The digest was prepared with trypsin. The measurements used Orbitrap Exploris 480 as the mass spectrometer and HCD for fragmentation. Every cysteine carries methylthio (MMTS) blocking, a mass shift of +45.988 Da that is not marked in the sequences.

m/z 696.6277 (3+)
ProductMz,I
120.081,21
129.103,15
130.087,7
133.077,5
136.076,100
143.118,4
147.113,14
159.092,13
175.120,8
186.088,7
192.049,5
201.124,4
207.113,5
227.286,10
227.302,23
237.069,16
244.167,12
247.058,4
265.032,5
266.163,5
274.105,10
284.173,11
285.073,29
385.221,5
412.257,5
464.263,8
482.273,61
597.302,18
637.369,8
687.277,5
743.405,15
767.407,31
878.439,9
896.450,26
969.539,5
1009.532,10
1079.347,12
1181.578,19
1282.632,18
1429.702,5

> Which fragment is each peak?
F immonium 120.081, y1-18 129.103, y1-17 130.087, Y immonium 136.076, y1 147.113, CD internal 265.032, y2-18 266.163, TGD internal 274.105, y2 284.173, a2 285.073, y3 385.221, y4-18 464.263, y4 482.273, y5 597.302, y7 767.407, y8-18 878.439, y8 896.450, y9 1009.532, b10 1079.347, y11 1181.578, y12 1282.632, y13 1429.702

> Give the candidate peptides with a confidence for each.
  YCDGSSFTGDIEAVDPTHK (secure, 99%)

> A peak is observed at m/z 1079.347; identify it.
It is b10 at m/z 1079.347: the first 10 residues (YCDGSSFTGD), charge 1+.

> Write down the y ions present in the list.
y1, y2, y3, y4, y5, y7, y8, y9, y11, y12 and y13.